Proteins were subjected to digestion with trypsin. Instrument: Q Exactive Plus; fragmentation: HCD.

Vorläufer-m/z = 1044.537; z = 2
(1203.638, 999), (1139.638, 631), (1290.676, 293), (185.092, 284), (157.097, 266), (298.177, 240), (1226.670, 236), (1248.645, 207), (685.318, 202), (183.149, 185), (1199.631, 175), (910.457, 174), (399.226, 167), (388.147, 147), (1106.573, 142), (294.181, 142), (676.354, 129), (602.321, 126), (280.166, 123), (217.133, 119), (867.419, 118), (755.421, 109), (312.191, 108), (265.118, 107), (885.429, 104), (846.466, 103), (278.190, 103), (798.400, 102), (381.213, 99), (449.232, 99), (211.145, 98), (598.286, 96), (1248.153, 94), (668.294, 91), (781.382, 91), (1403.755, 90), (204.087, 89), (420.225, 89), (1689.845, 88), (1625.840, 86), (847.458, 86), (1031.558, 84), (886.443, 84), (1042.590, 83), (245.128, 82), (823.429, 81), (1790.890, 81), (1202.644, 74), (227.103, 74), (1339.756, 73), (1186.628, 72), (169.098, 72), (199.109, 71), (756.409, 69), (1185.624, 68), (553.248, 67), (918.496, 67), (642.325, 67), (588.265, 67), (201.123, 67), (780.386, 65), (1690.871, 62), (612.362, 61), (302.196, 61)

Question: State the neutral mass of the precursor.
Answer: Take the m/z, subtract 1.00728, multiply what remains by 2, and you get 2087.059 Da.

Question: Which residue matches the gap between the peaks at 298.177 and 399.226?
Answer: A gap of 101.049 fits threonine (T), residue mass 101.048.

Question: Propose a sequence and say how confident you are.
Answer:
1) SPITGNDLSPPVSFNLM(ox)FK(+8) | high

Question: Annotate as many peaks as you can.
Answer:
- y2, 302.20
- y3, 449.23
- y5, 676.35
- y6, 823.43
- y7, 910.46
- y9, 1106.57
- y10, 1203.64
- y10^2, 602.32
- y11, 1290.68
- y12, 1403.76
- y15, 1689.85
- y16, 1790.89
- b2, 185.09
- b3, 298.18
- b4, 399.23
- b7, 685.32
- b8, 798.40
- b9, 885.43
- y5-CH4SO, 612.36
- y7-CH4SO, 846.47
- y9-CH4SO, 1042.59
- y10-CH4SO, 1139.64
- y10-H2O, 1185.62
- y11-CH4SO, 1226.67
- y12-CH4SO, 1339.76
- y15-CH4SO, 1625.84
- b3-H2O, 280.17
- b4-H2O, 381.21
- b7-NH3, 668.29
- b8-H2O, 780.39
- b8-NH3, 781.38
- b9-H2O, 867.42
- a2, 157.10
- int. PI-CO, 183.15
- int. LS, 201.12
- int. PI, 211.15
- int. PPV, 294.18
- int. PIT, 312.19
- int. TGND, 388.15
- int. PITGND, 598.29
- int. PPVSFN, 642.33
- y10-H2O M+1, 1186.63